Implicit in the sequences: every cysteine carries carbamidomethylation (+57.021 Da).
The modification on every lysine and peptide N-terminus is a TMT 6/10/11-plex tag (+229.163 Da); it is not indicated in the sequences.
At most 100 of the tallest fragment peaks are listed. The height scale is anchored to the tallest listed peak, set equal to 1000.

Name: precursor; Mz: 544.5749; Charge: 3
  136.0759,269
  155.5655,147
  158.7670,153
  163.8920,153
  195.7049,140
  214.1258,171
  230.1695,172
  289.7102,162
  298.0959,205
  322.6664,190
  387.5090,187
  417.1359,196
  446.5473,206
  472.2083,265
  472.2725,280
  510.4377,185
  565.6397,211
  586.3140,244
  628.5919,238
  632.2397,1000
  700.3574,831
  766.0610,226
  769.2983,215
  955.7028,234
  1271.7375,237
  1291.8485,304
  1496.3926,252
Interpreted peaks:
* 472.2083 = y3
* 632.2397 = y4
* 769.2983 = y5
* 472.2725 = b2
* 586.3140 = b3
* 700.3574 = b4
* 298.0959 = internal HC
* 136.0759 = Y immonium
* 230.1695 = cleaved tag
Suggested sequence: NQNNYHCHCR
Est. probability: 99%
Modified residues: only the fixed ones
Elemental formula: C62[13C]4H99N24[15N]O20S2
Monoisotopic mass: 1630.7044 Da
Error: -0.9 ppm
Matched intensity: 49%
Observed mass: 1630.703 Da
Residues the ladder does not order: N1-Q2, H8-R10

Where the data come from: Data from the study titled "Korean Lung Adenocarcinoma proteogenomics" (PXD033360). Organism: Homo sapiens. Sample details: material: lung tissue; clinical group: never-smoker lung adenocarcinoma without EGFR or ALK alteration; extract: tryptic peptides, high-pH reversed-phase fraction, global proteome; fraction: 18. Protease: trypsin. Measured on Q Exactive (HCD).